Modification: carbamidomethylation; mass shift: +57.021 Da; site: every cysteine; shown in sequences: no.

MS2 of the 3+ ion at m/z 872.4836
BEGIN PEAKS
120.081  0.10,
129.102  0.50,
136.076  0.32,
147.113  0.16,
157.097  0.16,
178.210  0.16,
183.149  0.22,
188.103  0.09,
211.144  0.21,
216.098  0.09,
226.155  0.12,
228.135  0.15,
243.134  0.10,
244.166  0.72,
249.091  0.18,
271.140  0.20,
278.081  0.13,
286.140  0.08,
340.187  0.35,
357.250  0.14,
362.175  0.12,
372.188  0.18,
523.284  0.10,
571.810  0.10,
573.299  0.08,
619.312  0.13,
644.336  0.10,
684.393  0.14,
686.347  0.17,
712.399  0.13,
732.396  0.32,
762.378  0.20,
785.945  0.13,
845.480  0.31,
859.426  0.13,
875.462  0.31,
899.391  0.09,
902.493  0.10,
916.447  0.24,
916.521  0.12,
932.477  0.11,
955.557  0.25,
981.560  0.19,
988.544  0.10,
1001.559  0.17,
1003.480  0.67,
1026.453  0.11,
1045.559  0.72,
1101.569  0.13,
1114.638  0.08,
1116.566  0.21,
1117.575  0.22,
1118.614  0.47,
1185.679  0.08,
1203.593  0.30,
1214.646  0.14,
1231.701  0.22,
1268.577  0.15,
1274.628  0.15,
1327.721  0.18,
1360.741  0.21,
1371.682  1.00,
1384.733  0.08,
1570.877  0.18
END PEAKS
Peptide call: M(ox)TIKEIIAEPLEIYNENKILPK
Confidence in the match: high
Backbone bonds with an ion: 15 of 21; Measured neutral mass: 2614.429 Da; Order taken from the database: M1-T2, K4-E5, N15-I19
Fragment assignments: 129.102 -> y1-H2O, 136.076 -> Y immonium, 147.113 -> y1, 226.155 -> y2-H2O, 244.166 -> y2, 249.091 -> b2, 340.187 -> int. EPL, 357.250 -> y3, 362.175 -> b3, 372.188 -> int. ENK, 523.284 -> b9 2+, 571.810 -> b10 2+, 619.312 -> b5, 732.396 -> b6, 785.945 -> y13 2+, 845.480 -> b7, 916.521 -> b8, 955.557 -> y8, 981.560 -> b9-CH4SO, 1045.559 -> b9, 1118.614 -> y9, 1231.701 -> y10, 1360.741 -> y11, 1384.733 -> b12, 1570.877 -> y13

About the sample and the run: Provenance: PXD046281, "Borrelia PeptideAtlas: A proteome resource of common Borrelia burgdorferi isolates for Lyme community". Sample source (organism): Borreliella burgdorferi. Experimental condition: run type: fraction series; strain: B31-5A4; extract: total proteome, high pH reversed-phase fractionation; fraction: fraction 9.